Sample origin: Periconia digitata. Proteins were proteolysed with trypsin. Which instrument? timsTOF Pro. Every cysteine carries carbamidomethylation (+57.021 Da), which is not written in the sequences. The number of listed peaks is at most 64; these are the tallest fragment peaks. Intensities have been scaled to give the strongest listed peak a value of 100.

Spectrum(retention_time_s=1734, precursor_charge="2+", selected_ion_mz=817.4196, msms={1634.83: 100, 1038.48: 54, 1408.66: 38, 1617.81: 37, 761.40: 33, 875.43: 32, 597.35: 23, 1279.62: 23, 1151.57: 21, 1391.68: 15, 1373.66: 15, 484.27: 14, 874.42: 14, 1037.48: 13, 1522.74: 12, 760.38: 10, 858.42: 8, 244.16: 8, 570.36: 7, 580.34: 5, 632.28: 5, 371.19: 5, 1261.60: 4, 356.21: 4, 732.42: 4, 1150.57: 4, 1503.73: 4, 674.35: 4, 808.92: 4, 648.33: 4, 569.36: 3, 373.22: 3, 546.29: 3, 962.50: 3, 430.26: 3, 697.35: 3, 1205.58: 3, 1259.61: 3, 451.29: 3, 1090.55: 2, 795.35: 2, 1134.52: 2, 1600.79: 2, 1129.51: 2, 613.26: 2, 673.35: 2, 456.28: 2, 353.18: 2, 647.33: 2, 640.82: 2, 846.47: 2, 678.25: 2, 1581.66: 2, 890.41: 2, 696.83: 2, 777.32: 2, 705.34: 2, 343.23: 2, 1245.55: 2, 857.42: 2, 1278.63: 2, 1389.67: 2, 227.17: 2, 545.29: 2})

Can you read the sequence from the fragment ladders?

A precursor at m/z 817.4196 with charge 2+ means a neutral mass of 1632.825 Da.

In the y series, reading runs from the C-terminus and begins at water plus a proton (19.018):
y2 244.16: +225.14 = a gap that fits K + P (order open)
y3 343.23: +99.07 = V
y4 430.26: +87.03 = S
y5 545.29: +115.03 = D
y6 673.35: +128.06 = Q
y7 760.38: +87.03 = S
y8 874.42: +114.04 = N
y9 1037.48: +163.06 = Y
y10 1150.57: +113.09 = L/I
y11 1278.63: +128.06 = Q
The last y ion falls 355.20 short of MH+, which corresponds to an open gap

Reading from the N-terminal end, the b series starts at a proton (1.007):
b2 227.17: +226.16 = perhaps L/I + L/I
b3 356.21: +129.04 = E
b4 484.27: +128.06 = Q
b5 597.35: +113.08 = L/I

Sequence with mass gaps: [gap 226.16]EQLYNSQDSV[gap 225.14]. Each L may be isoleucine.

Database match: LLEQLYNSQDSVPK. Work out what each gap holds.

226.16: LL, 226.168 by calculation
225.14: PK, 225.148 by calculation
Peptide mass: 1632.836 Da (calculated).

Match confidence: 0.99
Labelled peaks: 597.35 b5 | 1373.66 b12-17 | 484.27 b4 | 874.42 y8 | 1037.48 y9 | 760.38 y7 | 244.16 y2 | 580.34 b5-17 | 371.19 int(LEQ) | 1261.60 y11-17 | 356.21 b3 | 1150.57 y10 | 1503.73 y13-17 | 808.92 prec-17(2+) | 569.36 a5 | 430.26 y4 | 673.35 y6 | 456.28 a4 | 353.18 int(LEQ-18) | 343.23 y3 | 1278.63 y11 | 1389.67 y12-18 | 227.17 b2 | 545.29 y5